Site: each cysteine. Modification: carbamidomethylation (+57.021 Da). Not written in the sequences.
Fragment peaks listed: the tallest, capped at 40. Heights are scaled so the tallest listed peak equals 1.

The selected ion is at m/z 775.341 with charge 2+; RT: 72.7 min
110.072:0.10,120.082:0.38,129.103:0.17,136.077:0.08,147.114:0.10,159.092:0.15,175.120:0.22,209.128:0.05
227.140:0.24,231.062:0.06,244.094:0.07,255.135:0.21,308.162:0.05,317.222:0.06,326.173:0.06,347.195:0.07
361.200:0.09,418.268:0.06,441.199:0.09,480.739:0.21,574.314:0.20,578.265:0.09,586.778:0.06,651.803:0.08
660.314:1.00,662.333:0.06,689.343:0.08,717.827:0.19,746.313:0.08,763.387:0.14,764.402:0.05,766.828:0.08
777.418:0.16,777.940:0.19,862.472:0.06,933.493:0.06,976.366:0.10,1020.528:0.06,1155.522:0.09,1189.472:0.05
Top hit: DDFPDRDDVNWR [99%]
Modified residues: none | Elemental formula: C66H92N20O24 | Theoretical neutral mass: 1548.6593 Da | Matched intensity: 59% | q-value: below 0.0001 | From protein: Succinate dehydrogenase [ubiquinone] flavoprotein subunit, mitochondrial (SDH12, Q5A1E8) | Location: 589-600 | Measured neutral mass: 1548.667 Da | Order not shown by the fragments: P4-D5, V9-N10
Fragment matches:
175.120	y1
361.200	y2
574.314	y4
689.343	y5
480.739	y7^2+
586.778	y9^2+
660.314	y10^2+
717.827	y11^2+
231.062	b2
746.313	b6
976.366	b8
1189.472	b10
1155.522	y9-NH3
578.265	y9-NH3^2+
651.803	y10-NH3^2+
766.828	precursor-NH3^2+
120.082	immonium F
159.092	immonium W

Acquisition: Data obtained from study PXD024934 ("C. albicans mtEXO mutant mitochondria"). Organism of origin: Candida albicans. The digestion used trypsin. The fragmentation method was HCD, and the measurements were made on LTQ Orbitrap Elite.